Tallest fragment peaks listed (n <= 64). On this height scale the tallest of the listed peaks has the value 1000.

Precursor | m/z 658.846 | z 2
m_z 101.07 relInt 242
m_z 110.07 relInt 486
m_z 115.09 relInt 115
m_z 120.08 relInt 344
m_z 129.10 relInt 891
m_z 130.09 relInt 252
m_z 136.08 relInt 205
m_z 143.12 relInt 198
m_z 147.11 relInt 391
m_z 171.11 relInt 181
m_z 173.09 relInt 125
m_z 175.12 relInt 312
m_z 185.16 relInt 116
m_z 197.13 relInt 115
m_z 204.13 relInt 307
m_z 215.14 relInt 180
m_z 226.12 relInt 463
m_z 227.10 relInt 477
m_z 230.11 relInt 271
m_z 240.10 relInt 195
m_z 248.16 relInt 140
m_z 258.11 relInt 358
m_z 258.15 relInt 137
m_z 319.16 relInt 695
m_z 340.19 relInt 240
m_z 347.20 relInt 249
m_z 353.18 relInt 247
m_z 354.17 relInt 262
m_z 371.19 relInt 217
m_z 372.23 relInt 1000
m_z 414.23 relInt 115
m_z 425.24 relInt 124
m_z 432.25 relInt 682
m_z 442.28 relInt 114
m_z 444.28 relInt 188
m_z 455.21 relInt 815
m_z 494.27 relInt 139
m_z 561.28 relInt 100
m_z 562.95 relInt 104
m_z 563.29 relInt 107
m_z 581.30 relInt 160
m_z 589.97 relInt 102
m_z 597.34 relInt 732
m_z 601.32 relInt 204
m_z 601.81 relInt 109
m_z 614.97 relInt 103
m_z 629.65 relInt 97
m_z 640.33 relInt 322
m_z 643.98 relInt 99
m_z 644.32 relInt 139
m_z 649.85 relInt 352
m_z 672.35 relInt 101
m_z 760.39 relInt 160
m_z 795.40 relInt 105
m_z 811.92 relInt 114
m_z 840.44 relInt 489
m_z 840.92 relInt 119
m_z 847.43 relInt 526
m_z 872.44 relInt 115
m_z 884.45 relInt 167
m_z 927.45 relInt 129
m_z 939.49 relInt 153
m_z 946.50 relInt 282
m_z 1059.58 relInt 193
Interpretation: QELVSYPQPQK
Posterior probability: 99%
PTMs: none
Elemental formula: C59H93N15O19
Explained intensity: 42%
Bonds covered: 7 of 10
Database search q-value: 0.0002
Protein match: RNA binding motif protein 6 (Rbm6, S4R1W5)
Protein positions: 568-578
Protein's organism: Mus musculus
Neutral mass: 1315.677 Da
Marked peaks: {"a1": 101.07, "y1-H2O": 129.10, "y1-NH3": 130.09, "immonium Y": 136.08, "y1": 147.11, "a2": 230.11, "b2-H2O": 240.10, "b2": 258.11, "y2-NH3": 258.15, "b3-H2O": 353.18, "b3-NH3": 354.17, "b3": 371.19, "y3": 372.23, "y5": 597.34, "precursor-H2O++": 649.85, "y6": 760.39, "y7": 847.43, "b8-H2O": 927.45, "y8": 946.50, "y9": 1059.58}

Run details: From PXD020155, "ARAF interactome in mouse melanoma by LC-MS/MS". Species: Mus musculus. The sample: strain: NRAS-mutated mouse melanoma cells; material: cultured melanoma cells; medium: HAM F-12 with 10% fetal bovine serum; extract: anti-ARAF immunoprecipitation, on-bead tryptic digest. The digestion used trypsin. Mass spectrometer Q Exactive HF-X, fragmentation HCD.